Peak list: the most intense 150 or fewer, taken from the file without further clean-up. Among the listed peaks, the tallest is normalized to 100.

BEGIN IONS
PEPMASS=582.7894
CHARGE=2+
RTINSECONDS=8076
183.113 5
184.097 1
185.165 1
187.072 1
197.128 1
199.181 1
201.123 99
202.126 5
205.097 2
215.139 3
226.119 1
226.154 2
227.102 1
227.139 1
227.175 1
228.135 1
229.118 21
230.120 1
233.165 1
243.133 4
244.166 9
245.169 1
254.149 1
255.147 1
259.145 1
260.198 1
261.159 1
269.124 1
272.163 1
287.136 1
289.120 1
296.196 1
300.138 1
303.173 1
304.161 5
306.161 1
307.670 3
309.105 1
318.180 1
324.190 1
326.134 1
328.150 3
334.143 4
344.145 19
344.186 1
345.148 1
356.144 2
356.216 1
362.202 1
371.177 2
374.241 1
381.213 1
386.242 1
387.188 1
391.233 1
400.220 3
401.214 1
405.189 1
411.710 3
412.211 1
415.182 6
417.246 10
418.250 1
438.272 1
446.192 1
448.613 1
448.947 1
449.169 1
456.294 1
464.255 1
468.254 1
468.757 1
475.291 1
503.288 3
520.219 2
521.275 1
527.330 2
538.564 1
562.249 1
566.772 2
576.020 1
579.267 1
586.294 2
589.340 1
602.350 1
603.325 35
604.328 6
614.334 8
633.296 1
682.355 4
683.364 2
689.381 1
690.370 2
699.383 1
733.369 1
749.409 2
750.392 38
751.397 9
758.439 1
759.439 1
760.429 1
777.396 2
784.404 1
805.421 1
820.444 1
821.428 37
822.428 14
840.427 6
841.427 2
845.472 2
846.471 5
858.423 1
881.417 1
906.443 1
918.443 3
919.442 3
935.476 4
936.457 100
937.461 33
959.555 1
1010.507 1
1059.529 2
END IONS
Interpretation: DIDAFWLQ[Deamidated]R
Chance of being right: 0.99
Modified residues: deamidation on Q8
Chemical formula: C54H77N13O16
Monoisotopic mass: 1163.5611 Da
Error: +2.7 ppm
Matched intensity: 77%
Neutral mass: 1163.564 Da
Residues the ladder does not order: D1-I2, Q8-R9
Ion assignments: internal DA (187.07), a2 (201.12), a2 isotope (202.13), internal LQ[Deamidated]-CO (215.14), b2 (229.12), b2 isotope (230.12), internal LQ[Deamidated] (243.13), y2-NH3 (287.14), y2 (304.16), b3-H2O (326.13), b3 (344.15), b3 isotope (345.15), a4 (387.19), y3-NH3 (400.22), internal AFW (405.19), b4 (415.18), y3 (417.25), y3 isotope (418.25), internal DAFW (520.22), b5 (562.25), y4-NH3 (586.29), y4 (603.33), y4 isotope (604.33), y5-NH3 (733.37), y5 (750.39), y5 isotope (751.40), y6 (821.43), y6 isotope (822.43), y7-H2O (918.44), y7-H2O isotope (919.44), y7 (936.46), y7 isotope (937.46)

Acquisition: Source organism: Homo sapiens. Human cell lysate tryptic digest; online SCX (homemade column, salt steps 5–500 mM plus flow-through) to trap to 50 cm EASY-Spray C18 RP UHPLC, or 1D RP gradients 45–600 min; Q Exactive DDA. Sample conditions: run type: fraction series; material: cell lysate tryptic digest; method: 2D SCX-RP UHPLC-MS/MS, long gradients; fraction: SCX 20 mM salt step. Proteins were subjected to digestion with trypsin. Fragmentation technique: HCD.